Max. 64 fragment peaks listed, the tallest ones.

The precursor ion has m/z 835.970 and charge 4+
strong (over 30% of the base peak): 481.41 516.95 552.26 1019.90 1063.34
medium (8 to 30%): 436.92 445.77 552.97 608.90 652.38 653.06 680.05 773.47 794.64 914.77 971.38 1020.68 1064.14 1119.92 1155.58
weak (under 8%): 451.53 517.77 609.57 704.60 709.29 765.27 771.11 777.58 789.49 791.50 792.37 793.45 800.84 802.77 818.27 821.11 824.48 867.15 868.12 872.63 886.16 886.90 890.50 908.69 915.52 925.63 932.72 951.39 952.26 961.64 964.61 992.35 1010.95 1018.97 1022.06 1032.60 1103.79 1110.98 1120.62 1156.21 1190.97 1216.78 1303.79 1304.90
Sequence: [TMTpro]-NVGESVAAALSPLGIEVDIDVEHGGK[TMTpro]R
Certainty: 99%
PTMs: a TMTpro tag on the N-terminus and a TMTpro tag on K26
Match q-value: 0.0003
Species: Homo sapiens
Neutral mass: 3339.851 Da
Labelled peaks: b6++ = 445.77; b7++ = 481.41; b8++ = 516.95; b9++ = 552.26; b10++ = 608.90; b11++ = 652.38; y16+++ = 680.05; b5-H2O+ = 773.47; b5+ = 791.50; b5+ iso1 = 792.37; y13++ = 886.16; b6+ = 890.50; y14++ = 914.77; b7+ = 961.64; y15++ = 971.38; y16++ = 1019.90; b8+ = 1032.60; y17++ = 1063.34; b9+ = 1103.79; y18++ = 1119.92; y19++ = 1155.58; b10+ = 1216.78; b11+ = 1303.79; b11+ iso1 = 1304.90

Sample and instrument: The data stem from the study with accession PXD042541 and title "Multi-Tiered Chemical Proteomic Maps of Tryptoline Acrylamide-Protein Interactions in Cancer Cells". Species of origin: Homo sapiens. The sample: strain: Ramos; material: cells. Protease: trypsin. These are CID spectra. The fragment scans are low resolution (about ±0.5 m/z).